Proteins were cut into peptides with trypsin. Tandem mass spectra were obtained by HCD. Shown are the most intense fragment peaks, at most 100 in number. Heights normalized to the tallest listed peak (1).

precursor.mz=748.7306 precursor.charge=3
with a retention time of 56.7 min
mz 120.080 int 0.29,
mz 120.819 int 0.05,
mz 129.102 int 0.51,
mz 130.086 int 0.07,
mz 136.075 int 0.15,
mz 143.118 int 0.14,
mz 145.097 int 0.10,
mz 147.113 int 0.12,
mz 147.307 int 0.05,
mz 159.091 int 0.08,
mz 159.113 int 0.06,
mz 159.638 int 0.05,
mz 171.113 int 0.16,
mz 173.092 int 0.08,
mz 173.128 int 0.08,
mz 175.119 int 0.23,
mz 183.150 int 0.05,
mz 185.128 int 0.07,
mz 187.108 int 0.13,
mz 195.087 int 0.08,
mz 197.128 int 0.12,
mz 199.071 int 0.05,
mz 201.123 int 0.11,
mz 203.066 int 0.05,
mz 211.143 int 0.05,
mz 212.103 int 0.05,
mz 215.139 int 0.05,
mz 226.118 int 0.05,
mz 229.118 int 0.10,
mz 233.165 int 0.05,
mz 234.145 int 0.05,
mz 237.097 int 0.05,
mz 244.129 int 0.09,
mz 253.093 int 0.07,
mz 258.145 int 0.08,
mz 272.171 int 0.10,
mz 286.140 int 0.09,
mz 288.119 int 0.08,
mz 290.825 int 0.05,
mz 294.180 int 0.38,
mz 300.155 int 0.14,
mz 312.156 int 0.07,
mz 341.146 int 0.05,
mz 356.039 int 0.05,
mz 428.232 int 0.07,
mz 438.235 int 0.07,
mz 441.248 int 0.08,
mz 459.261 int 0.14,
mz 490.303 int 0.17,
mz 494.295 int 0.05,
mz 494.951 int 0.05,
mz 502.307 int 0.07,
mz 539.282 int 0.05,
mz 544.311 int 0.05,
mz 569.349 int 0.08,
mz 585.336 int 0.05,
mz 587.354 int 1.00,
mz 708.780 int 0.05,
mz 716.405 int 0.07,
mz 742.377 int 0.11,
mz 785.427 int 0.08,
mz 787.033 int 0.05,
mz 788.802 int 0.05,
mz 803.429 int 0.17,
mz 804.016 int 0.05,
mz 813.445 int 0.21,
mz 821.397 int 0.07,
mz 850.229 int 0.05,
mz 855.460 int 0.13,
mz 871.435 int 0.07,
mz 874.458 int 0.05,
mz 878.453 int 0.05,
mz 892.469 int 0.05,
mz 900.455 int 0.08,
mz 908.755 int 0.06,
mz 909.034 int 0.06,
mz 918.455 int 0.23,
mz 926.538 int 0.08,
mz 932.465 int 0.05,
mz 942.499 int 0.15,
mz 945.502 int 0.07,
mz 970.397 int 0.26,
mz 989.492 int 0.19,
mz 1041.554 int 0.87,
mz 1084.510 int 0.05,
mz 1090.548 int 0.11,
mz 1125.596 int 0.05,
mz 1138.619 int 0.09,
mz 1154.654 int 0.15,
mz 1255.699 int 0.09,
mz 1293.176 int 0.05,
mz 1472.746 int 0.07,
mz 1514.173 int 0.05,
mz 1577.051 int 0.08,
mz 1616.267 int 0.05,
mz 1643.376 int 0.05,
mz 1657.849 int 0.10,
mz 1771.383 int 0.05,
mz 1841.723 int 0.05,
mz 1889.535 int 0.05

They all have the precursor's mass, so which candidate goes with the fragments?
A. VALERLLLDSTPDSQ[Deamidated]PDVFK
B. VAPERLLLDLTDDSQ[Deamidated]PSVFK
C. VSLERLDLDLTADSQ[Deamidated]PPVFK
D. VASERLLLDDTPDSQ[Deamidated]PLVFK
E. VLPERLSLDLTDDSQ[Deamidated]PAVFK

Option C.

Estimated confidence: almost certain
Peaks accounted for:
ion	m/z
y1+	147.113
y2+	294.180
y3++	197.128
y4+	490.303
y5+	587.354
y6+	716.405
y7+	803.429
y8+	918.455
y9+	989.492
y10+	1090.548
b2+	187.108
b5+	585.336
b7+	813.445
b8+	926.538
b9+	1041.554
b10+	1154.654
b11+	1255.699
y1-H2O+	129.102
y1-NH3+	130.086
y7-H2O+	785.427
y8-H2O+	900.455
a2+	159.113
internal TA-CO	145.097
internal TA	173.092
internal SL-CO	173.128
internal SL	201.123
internal DS	203.066
internal LT	215.139
internal LD	229.118
internal TAD	288.119
internal PPVF	441.248
immonium F	120.080